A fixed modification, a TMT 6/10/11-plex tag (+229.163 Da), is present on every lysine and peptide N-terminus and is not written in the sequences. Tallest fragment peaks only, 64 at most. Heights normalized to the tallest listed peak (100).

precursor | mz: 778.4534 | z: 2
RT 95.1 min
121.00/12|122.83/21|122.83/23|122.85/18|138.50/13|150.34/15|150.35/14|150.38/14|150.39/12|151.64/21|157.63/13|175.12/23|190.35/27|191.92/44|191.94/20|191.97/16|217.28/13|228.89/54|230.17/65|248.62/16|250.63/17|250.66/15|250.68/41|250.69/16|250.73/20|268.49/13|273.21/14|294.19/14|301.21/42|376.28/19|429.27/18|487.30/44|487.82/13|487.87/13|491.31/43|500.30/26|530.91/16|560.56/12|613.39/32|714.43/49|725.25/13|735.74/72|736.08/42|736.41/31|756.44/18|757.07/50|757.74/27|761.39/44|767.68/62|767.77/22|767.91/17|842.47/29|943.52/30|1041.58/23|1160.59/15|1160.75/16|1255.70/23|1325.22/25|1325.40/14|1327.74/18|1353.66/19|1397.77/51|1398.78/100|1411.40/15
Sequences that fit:
#1 AQALTPETVLQR (99%)
Modifications: only the fixed ones | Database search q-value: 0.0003
Peaks accounted for:
175.12 y1
230.17 cleaved tag
273.21 a1
301.21 b1
429.27 b2
500.30 b3
613.39 b4
714.43 b5
842.47 y7
943.52 y8
1041.58 b8
1255.70 y11

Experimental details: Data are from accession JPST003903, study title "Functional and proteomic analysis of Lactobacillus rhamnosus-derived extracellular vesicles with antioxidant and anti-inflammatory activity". Species sampled: Lacticaseibacillus rhamnosus. The sample: strain: BS-Pro-8 (KCTC 15876BP); material: bacterial vesicles (extracellular vesicles and cell-derived vesicles, pooled); method: TMT 6-plex, nano-LC C18, Orbitrap Exploris 480; tmt channels: extracellular vesicles and cell-derived vesicles. The enzyme used for digestion was trypsin. Dissociation method: HCD.